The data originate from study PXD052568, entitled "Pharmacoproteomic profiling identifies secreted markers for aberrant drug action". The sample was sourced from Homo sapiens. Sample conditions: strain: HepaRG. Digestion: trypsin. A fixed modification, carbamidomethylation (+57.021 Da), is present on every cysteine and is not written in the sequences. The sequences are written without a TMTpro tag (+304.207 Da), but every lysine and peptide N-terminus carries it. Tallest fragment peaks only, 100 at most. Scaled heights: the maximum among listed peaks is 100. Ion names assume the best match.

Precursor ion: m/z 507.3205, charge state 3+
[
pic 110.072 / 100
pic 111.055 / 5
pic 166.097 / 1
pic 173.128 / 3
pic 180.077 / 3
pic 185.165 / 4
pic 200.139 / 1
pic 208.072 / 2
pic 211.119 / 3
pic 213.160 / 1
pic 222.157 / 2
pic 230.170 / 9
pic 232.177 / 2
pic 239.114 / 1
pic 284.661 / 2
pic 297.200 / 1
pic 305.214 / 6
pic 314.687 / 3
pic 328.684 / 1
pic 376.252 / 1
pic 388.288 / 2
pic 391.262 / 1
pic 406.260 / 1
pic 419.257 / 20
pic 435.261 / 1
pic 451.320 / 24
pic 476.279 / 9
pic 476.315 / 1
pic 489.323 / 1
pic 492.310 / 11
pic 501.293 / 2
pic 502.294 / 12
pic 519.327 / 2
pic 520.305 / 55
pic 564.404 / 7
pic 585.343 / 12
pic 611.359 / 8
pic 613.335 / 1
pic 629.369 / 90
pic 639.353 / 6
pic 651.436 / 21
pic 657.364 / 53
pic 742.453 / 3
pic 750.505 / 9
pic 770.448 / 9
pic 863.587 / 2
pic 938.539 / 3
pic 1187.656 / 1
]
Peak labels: y1 +K = 451.320; y2 +L = 564.404; y3 +S = 651.436; y4 +V = 750.505; y5 +L = 863.587; b1 +N = 419.257; b2 +T = 520.305; b3 +H = 657.364; b4 +L = 770.448; b5^2+ +V = 435.261; b2-H2O = 502.294; b3-H2O = 639.353; b6-H2O = 938.539; a1 = 391.262; a2 = 492.310; a3 = 629.369; a4 = 742.453; internal LV-CO = 185.165; internal TH-CO = 211.119; internal LV = 213.160; internal TH = 239.114; imm. H = 110.072; cleaved tag = 305.214
Candidate sequences:
  NTHLVSLK	near certain, 99%
Formula: C56[13C]14H120N14[15N]4O18
Calculated mass: 1518.9379 Da
Mass error: +1.2 ppm
Share of listed intensity explained: 86%
Protein match: 2-oxoglutarate dehydrogenase-like, mitochondrial (OGDHL, Q9ULD0)
Order not fixed by the main ion series: none